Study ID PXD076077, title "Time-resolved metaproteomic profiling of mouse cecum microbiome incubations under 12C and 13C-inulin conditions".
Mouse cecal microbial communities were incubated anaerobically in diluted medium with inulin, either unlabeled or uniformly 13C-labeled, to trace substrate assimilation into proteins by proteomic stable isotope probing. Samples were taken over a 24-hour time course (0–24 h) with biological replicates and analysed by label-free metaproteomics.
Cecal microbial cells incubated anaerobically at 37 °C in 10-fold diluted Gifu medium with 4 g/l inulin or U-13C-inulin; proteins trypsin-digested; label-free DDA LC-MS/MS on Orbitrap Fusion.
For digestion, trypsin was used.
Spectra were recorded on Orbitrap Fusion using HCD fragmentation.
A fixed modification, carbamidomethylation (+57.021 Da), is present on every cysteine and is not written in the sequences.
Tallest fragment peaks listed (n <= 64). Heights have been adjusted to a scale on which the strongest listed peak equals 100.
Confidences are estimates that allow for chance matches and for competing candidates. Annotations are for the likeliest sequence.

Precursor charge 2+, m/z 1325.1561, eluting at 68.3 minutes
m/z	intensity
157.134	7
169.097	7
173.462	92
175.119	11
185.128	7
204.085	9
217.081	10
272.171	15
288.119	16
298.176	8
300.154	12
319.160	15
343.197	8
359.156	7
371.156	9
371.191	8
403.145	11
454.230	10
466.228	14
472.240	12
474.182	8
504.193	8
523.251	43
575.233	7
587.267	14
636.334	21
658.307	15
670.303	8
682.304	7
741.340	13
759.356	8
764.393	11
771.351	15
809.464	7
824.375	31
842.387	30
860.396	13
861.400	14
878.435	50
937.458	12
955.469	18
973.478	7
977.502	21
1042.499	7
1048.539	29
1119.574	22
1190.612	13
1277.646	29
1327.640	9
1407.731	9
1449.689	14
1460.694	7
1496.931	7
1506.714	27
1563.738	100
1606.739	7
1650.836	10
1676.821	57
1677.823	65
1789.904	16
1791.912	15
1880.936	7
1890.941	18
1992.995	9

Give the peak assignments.
157.134 = a2; 185.128 = b2; 217.081 = int(DT); 288.119 = int(ADT); 300.154 = int(LAD); 319.160 = y3; 343.197 = a4; 371.191 = b4; 403.145 = int(ADTD); 454.230 = b5-H2O; 466.228 = y4; 472.240 = b5; 523.251 = y5; 587.267 = b6; 636.334 = y6; 658.307 = b7; 741.340 = b8-H2O; 759.356 = b8; 764.393 = y7; 842.387 = b9-H2O; 860.396 = b9; 861.400 = y8-NH3; 878.435 = y8; 937.458 = y20-NH3++; 955.469 = b10-H2O; 973.478 = b10; 977.502 = y9; 1048.539 = y10; 1119.574 = y11; 1190.612 = y12; 1277.646 = y13; 1449.689 = y15; 1506.714 = y16; 1563.738 = y17; 1676.821 = y18; 1677.823 = y18 M+1; 1789.904 = y19; 1890.941 = y20

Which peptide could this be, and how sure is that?
ALADTDATTIIGGGDSAAAVNQLGFGDK - 99%

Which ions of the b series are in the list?
b2, b4, b5, b6, b7, b8, b9 and b10.

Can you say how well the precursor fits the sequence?
Expected m/z 1325.1538; deviation +1.8 ppm.

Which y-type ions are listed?
y3, y4, y5, y6, y7, y8, y9, y10, y11, y12, y13, y15, y16, y17, y18, y19 and y20.

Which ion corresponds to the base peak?
Assignment for m/z 1563.738: y17, i.e. the last 17 residues (GGGDSAAAVNQLGFGDK), charge 1+.